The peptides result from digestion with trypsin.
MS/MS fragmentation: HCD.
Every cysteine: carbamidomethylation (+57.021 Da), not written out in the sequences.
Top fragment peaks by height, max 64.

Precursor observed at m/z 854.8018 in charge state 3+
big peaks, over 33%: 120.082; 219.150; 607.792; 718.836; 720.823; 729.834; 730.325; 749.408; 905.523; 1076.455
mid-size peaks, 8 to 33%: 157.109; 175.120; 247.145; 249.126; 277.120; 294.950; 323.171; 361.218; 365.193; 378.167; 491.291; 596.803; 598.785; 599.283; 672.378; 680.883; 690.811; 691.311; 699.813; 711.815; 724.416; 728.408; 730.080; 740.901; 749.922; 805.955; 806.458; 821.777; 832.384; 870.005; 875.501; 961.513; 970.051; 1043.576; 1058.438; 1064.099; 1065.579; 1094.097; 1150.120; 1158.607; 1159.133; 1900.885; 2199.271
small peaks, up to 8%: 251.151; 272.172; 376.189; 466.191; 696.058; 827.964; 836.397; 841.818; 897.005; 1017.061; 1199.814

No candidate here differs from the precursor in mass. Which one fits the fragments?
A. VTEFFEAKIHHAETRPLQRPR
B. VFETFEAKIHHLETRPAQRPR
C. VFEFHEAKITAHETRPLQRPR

Candidate B. The b and y ions that match come to 10 for A, 16 for B and 7 for C.

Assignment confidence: 99%
Annotation:
m/z 175.120: y1 +R
m/z 272.172: y2 +P
m/z 724.416: y6
m/z 491.291: y8++ +TR
m/z 680.883: y11++ +HLE
m/z 749.408: y12++ +H
m/z 805.955: y13++ +I
m/z 870.005: y14++ +K
m/z 905.523: y15++ +A
m/z 970.051: y16++ +E
m/z 1043.576: y17++ +F
m/z 1094.097: y18++ +T
m/z 1158.607: y19++ +E
m/z 821.777: y20+++ +F
m/z 247.145: b2 +VF
m/z 376.189: b3 +E
m/z 1065.579: b9
m/z 157.109: y1-H2O
m/z 672.378: y11-NH3++
m/z 740.901: y12-NH3++
m/z 897.005: y15-NH3++
m/z 1150.120: y19-NH3++
m/z 219.150: a2
m/z 378.167: int. FET
m/z 120.082: immonium F
m/z 806.458: y13++ 13C